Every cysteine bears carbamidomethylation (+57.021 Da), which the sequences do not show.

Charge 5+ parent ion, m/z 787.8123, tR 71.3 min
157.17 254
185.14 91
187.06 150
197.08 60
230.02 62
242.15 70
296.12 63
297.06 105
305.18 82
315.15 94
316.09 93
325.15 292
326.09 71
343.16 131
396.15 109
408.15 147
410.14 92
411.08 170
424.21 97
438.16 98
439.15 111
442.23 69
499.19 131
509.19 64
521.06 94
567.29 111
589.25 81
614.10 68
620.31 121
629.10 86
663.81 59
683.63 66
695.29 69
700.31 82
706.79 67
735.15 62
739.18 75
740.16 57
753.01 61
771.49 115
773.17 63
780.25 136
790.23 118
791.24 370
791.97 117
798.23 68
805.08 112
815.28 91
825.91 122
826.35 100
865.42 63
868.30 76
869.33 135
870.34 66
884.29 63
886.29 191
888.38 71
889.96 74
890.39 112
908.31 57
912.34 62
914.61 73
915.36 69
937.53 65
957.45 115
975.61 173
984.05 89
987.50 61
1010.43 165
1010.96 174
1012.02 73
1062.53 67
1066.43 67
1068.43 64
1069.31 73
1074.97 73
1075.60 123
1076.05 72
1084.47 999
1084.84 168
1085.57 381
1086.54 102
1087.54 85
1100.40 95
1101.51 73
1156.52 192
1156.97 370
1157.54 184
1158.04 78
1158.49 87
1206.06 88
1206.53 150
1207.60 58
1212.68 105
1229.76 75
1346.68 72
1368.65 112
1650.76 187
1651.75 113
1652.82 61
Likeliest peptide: unidentified
Observed mass: 3934.025 Da

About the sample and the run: Protein digestion was performed with trypsin. How were the ions fragmented? By HCD. Fragments were measured at unit resolution, so match them within 0.5 m/z.